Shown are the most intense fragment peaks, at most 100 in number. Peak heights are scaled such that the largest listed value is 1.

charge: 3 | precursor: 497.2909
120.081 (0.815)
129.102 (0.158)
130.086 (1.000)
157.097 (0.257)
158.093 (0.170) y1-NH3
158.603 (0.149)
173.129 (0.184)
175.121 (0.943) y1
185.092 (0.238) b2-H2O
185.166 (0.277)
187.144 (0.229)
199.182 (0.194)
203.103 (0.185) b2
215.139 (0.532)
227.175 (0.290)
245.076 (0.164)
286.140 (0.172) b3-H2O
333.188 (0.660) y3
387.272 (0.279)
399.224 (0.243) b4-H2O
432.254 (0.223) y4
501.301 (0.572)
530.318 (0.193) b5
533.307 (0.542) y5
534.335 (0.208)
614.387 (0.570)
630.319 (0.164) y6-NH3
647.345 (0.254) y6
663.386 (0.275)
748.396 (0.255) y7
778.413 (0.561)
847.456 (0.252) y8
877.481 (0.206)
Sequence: TTTLILVTNTVSAR
Confidence: 0.99
PTMs: none; Chemical formula: C64H116N18O22; Monoisotopic mass: 1488.8512 Da; Precursor error: -0.2 ppm; Explained intensity: 39%; Backbone bonds with an ion: 9 of 13; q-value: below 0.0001
Looks chimeric with: KTTAVIVDEFVLR, charge 3, m/z 497.63; its peaks: y3 (387.272), b5 (501.301), y4 (534.335), b6 (614.387), y5 (663.386), y6 (778.413), y7 (877.481)

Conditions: Sample source (organism): Microbacterium sp. Sample conditions: strain: HG3. Cleavage enzyme: trypsin. Mass spectrometer: Q Exactive HF.